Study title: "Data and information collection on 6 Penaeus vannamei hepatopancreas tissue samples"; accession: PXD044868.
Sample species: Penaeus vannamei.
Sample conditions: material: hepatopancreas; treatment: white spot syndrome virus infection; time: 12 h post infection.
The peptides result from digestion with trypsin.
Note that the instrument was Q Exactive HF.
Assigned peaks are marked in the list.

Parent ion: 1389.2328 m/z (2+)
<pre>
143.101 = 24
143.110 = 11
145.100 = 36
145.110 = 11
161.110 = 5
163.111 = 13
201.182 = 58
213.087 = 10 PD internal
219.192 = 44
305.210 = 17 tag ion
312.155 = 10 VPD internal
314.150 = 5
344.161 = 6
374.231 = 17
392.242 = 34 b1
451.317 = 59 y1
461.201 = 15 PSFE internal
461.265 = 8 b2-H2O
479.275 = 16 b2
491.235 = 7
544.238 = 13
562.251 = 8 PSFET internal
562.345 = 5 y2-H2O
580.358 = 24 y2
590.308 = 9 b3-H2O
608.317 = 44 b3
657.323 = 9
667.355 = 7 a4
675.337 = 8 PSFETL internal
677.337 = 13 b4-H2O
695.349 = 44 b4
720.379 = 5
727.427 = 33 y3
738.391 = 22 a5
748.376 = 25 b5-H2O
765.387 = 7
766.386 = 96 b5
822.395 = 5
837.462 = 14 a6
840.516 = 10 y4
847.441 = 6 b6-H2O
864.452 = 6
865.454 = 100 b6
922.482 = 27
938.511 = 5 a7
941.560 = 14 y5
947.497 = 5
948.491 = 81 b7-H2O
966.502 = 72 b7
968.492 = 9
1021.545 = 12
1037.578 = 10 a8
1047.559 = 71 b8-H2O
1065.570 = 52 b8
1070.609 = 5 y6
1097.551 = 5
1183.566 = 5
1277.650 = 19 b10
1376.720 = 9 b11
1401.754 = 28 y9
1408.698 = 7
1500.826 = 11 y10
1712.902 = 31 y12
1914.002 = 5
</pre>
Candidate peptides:
1. [+304.2054]-SSESAVTVPDVPSFETLFEK[+304.2054] (confidence 99%)
Mass error: -4.4 ppm
Matched intensity: 75%
Residues the ladder does not order: P9-D10, P12-F14